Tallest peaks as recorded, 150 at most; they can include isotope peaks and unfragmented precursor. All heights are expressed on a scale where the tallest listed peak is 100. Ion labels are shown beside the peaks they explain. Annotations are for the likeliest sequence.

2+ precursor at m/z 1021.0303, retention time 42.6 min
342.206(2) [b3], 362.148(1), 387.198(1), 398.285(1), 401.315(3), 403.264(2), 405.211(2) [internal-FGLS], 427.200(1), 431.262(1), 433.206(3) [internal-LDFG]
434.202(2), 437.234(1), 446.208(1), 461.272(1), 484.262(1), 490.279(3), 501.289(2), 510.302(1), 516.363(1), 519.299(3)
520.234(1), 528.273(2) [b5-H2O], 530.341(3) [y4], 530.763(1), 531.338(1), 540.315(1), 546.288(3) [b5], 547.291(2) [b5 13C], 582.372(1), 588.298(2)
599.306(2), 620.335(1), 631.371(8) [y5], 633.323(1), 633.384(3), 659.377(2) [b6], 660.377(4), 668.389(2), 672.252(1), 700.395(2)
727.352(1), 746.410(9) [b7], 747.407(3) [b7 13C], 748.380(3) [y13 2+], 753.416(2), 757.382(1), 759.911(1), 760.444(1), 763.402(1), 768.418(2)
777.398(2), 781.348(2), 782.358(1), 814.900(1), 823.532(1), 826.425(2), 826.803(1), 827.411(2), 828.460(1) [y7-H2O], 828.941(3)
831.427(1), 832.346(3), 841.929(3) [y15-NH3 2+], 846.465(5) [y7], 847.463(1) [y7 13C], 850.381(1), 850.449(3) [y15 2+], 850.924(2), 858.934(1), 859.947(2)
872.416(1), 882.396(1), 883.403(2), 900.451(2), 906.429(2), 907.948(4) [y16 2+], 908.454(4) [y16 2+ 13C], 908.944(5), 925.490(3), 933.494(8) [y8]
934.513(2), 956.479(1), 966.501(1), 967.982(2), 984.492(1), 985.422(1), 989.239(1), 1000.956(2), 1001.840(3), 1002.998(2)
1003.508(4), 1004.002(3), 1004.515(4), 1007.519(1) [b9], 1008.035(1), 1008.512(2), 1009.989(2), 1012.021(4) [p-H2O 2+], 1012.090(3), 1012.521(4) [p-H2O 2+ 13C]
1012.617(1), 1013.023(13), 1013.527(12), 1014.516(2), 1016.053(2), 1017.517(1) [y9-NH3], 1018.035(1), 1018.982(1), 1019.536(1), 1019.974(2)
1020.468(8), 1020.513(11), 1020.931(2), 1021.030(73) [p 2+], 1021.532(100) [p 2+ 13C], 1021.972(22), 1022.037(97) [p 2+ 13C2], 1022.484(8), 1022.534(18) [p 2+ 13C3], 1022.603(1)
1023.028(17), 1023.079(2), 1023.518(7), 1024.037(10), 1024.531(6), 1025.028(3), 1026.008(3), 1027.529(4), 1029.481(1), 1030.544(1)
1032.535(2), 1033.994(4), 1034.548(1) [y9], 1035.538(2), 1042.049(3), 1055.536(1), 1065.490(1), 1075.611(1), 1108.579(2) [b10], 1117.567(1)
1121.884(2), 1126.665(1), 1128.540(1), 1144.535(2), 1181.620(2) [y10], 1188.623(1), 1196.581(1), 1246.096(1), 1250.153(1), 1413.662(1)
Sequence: ILDFGLSNFTSSQTELIR [fairly confident]; else IIDFGLSNFTSSQTELIR [doubtful]
The I/L forms fit the peaks equally well.
PTMs: none | Calculated mass: 2040.0528 Da | Precursor error: -3.3 ppm | Order not fixed by the main ion series: F4-G5, S12-Q13, E15-R18

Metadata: The sample was prepared from Flavobacterium sp. F52. Sample conditions: material: whole cells; medium: minimal A medium with glucose. Proteins were proteolysed with trypsin. Spectra from Orbitrap Fusion.